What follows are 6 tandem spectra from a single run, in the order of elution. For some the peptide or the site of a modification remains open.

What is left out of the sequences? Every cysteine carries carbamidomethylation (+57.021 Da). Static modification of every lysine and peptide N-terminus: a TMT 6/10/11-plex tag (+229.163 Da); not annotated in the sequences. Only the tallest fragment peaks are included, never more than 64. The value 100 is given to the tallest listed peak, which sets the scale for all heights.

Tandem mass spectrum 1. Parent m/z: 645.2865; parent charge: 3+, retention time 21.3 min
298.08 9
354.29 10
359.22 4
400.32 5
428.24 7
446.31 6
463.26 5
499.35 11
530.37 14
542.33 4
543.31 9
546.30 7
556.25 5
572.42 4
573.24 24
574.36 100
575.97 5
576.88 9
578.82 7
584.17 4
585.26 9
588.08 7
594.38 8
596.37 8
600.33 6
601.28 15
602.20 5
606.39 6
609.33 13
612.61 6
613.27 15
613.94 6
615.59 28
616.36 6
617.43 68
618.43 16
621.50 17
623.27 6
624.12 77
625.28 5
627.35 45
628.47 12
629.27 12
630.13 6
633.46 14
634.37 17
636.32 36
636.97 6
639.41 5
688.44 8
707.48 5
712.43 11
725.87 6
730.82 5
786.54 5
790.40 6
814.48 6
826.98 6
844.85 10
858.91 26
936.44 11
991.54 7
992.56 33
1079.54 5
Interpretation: not identified
Measured neutral mass: 1932.838 Da

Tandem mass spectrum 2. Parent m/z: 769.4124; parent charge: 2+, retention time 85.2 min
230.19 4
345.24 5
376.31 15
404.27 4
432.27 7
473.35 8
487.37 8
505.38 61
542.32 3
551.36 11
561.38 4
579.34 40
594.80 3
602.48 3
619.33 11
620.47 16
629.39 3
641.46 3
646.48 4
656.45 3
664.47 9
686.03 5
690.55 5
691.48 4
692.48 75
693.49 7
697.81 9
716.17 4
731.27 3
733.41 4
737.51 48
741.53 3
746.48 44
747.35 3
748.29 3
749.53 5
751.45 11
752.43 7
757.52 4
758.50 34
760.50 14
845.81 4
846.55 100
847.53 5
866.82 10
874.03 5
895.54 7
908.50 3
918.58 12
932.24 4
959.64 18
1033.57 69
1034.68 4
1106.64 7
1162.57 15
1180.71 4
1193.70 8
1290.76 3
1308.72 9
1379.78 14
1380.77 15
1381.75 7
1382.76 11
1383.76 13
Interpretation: S[+27.9949]SFLPEDEK
Assignment confidence: strong, 90%
Formula: C63[13C]8H110N12[15N]2O23 | Protein match: Adenosine deaminase (ADA, P00813) | Measured neutral mass: 1536.810 Da
What each peak is:
- y1 +K, 376.31
- y2 +E, 505.38
- y3 +D, 620.47
- y4 +E, 749.53
- y5 +P, 846.55
- y6 +L, 959.64
- y7 +F, 1106.64
- y8 +S, 1193.70
- b1 +S[+27.9949], 345.24
- b2 +S, 432.27
- b3 +F, 579.34
- b4 +L, 692.48
- b6 +PE, 918.58
- b7 +D, 1033.57
- b8 +E, 1162.57
- y2-18, 487.37
- y3-18, 602.48
- b3-18, 561.38
- a2, 404.27
- a3, 551.36
- a4, 664.47
- precursor-18^2+, 760.50
- b4 13C, 693.49
- y5 13C, 847.53
- b7 13C, 1034.68

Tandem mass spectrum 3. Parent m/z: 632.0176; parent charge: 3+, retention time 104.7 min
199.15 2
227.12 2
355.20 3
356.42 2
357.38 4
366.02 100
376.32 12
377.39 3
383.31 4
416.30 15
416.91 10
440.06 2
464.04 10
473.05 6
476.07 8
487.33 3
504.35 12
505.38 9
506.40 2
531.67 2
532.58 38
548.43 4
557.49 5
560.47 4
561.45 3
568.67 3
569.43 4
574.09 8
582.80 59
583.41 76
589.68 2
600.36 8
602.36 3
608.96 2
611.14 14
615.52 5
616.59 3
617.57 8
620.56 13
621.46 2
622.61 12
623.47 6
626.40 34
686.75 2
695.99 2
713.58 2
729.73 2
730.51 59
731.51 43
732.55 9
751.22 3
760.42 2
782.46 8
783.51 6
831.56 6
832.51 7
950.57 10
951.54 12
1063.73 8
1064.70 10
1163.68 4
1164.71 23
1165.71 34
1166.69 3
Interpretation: PYQ[+0.9840]YPALTPEQK
Assignment confidence: strong, 90%
Formula: C83[13C]8H138N16[15N]2O25 | Protein match: Fructose-bisphosphate aldolase A (ALDOA, P04075) | Measured neutral mass: 1893.031 Da
What each peak is:
- y1 +K, 376.32
- y2 +Q, 504.35
- y4 +PE, 730.51
- y4^2+, 366.02
- y5 +T, 831.56
- y5^2+, 416.30
- y6^2+ +L, 473.05
- b4, 782.46
- b6 +PA, 950.57
- b6^2+, 476.07
- b7 +L, 1063.73
- b7^2+, 532.58
- b8 +T, 1164.71
- b8^2+, 582.80
- b10^2+ +PE, 695.99
- y2-17, 487.33
- y3-18, 615.52
- y6-18^2+, 464.04
- b3-17, 602.36
- b8-18^2+, 574.09
- b9-18^2+, 622.61
- precursor-18^3+, 626.40
- y1 13C, 377.39

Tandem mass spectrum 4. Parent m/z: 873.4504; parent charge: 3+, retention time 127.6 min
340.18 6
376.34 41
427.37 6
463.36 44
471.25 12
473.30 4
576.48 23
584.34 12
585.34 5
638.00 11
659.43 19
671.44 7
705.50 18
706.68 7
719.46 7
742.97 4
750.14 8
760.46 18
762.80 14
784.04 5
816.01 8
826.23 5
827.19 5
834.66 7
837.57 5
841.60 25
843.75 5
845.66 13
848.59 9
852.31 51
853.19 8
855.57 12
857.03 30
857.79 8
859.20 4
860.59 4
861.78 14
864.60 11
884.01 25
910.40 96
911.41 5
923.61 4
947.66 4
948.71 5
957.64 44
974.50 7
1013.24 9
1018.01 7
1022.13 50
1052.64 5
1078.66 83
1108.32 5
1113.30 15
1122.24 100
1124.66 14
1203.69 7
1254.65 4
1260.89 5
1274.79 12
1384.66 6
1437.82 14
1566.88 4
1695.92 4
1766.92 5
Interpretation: QTTVSNSQQAYQ[+0.9840]EAFEISK
Assignment confidence: strong, 95%
Formula: C108[13C]8H182N26[15N]2O40 | Protein match: 14-3-3 protein beta/alpha (YWHAB, P31946) | Measured neutral mass: 2617.329 Da
What each peak is:
- y1 +K, 376.34
- y2 +S, 463.36
- y3 +I, 576.48
- y4 +E, 705.50
- y6 +AF, 923.61
- y7 +E, 1052.64
- b4, 659.43
- b6 +SN, 860.59
- b7 +S, 947.66
- b9 +QQ, 1203.69
- b10 +A, 1274.79
- b10^2+, 638.00
- b11 +Y, 1437.82
- b11^2+, 719.46
- b12 +Q[+0.9840], 1566.88
- b12^2+, 784.04
- b13 +E, 1695.92
- b13^2+, 848.59
- b14 +A, 1766.92
- b14^2+, 884.01
- b15^2+ +F, 957.64
- b16^2+ +E, 1022.13
- b17^2+ +I, 1078.66
- b18^2+ +S, 1122.24
- y5-18, 834.66
- b15-18^2+, 948.71
- b16-18^2+, 1013.24
- b18-18^2+, 1113.30
- y4 13C, 706.68

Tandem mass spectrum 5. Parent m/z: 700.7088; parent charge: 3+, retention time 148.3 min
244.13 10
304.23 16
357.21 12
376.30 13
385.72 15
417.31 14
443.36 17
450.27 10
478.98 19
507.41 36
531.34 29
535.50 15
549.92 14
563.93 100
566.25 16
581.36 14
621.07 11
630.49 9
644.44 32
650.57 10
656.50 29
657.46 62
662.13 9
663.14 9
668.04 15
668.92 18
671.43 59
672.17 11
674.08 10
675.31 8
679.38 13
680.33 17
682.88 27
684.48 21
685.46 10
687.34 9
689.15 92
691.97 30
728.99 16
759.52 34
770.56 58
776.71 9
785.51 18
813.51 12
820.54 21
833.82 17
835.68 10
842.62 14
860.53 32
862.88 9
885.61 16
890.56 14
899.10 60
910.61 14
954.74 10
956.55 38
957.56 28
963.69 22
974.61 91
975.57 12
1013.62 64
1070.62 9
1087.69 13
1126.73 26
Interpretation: ANLQ[+0.9840]IDQINTDLNLER
Assignment confidence: weak, 60%
Other possibilities: AN[+0.9840]LQIDQINTDLNLER (very weak, 35%)
Protein match: Myosin-9 (MYH9, P35579) | Measured neutral mass: 2099.105 Da
What each peak is for the leading candidate:
- y2 +ER, 304.23
- y3 +L, 417.31
- y4 +N, 531.34
- y5 +L, 644.44
- y6 +D, 759.52
- y7 +T, 860.53
- y8 +N, 974.61
- y9 +I, 1087.69
- b4, 657.46
- b5 +I, 770.56
- b6 +D, 885.61
- b7 +Q, 1013.62
- b7^2+, 507.41
- b8 +I, 1126.73
- b8^2+, 563.93
- b9^2+ +N, 621.07
- b10^2+ +T, 671.43
- b11^2+ +D, 728.99
- b12^2+ +L, 785.51
- b13^2+ +N, 842.62
- b14^2+ +L, 899.10
- b15^2+ +E, 963.69
- y9-17, 1070.62
- b12-18^2+, 776.71
- b15-18^2+, 954.74
- y8 13C, 975.57

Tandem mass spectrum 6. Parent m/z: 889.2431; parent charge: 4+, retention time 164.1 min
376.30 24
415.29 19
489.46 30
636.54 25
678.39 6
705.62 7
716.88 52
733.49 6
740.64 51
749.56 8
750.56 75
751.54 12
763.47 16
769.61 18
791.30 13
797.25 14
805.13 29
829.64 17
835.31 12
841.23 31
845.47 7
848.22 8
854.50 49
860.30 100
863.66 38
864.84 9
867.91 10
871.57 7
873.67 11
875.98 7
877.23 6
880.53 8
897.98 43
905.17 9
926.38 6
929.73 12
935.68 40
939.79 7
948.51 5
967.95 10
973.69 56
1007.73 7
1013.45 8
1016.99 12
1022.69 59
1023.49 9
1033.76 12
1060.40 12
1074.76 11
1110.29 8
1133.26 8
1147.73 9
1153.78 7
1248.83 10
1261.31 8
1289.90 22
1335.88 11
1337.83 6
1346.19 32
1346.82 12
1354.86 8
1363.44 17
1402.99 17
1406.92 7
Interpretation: KIEPELD[-18.0106]GSAQVTSHDASTNGLINFIK
Assignment confidence: weak, 45%
Other possibilities: KIEPELDGS[-18.0106]AQVTSHDASTNGLINFIK (very weak, 25%); KIEPE[-18.0106]LDGSAQVTSHDASTNGLINFIK (very weak, 15%)
Protein match: Glucose-6-phosphate isomerase (GPI, P06744) | Measured neutral mass: 3552.943 Da
What each peak is for the leading candidate:
- y1 +K, 376.30
- y2 +I, 489.46
- y3 +F, 636.54
- y4 +N, 750.56
- y5 +I, 863.66
- y7 +GL, 1033.76
- y8 +N, 1147.73
- y9 +T, 1248.83
- y10 +S, 1335.88
- y11 +A, 1406.92
- y14^2+ +SHD, 873.67
- y16^2+ +VT, 973.69
- y24^2+, 1363.44
- b3 +KIE, 829.64
- b3^2+, 415.29
- b9^2+, 705.62
- b11^2+ +AQ, 805.13
- b13^2+ +VT, 905.17
- b14^2+ +S, 948.51
- b16^2+ +HD, 1074.76
- b16^3+, 716.88
- b17^2+ +A, 1110.29
- b17^3+, 740.64
- b18^2+ +S, 1153.78
- b18^3+, 769.61
- b20^2+ +TN, 1261.31
- b20^3+, 841.23
- b21^2+ +G, 1289.90
- b21^3+, 860.30
- b22^2+ +L, 1346.19
- b22^3+, 897.98
- b23^2+ +I, 1402.99
- b23^3+, 935.68
- b25^3+ +NF, 1022.69
- b26^3+ +I, 1060.40
- y4-17, 733.49
- b14-18^2+, 939.79
- y4 13C, 751.54
- y5 13C, 864.84

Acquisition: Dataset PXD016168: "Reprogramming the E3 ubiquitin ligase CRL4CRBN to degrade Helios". Biological source: Homo sapiens. Experimental condition: run type: fraction series; strain: Jurkat; material: cells; health: T-cell acute lymphoblastic leukemia cell line; time: 4 hours; tmt channels: vehicle (DMSO) x3, ALV1 1 µM, ALV2 1 µM; fraction: 17. Enzyme: trypsin. MS2 spectra: CID, acquired on Orbitrap Fusion Lumos. Fragment m/z values are accurate only to about 0.5.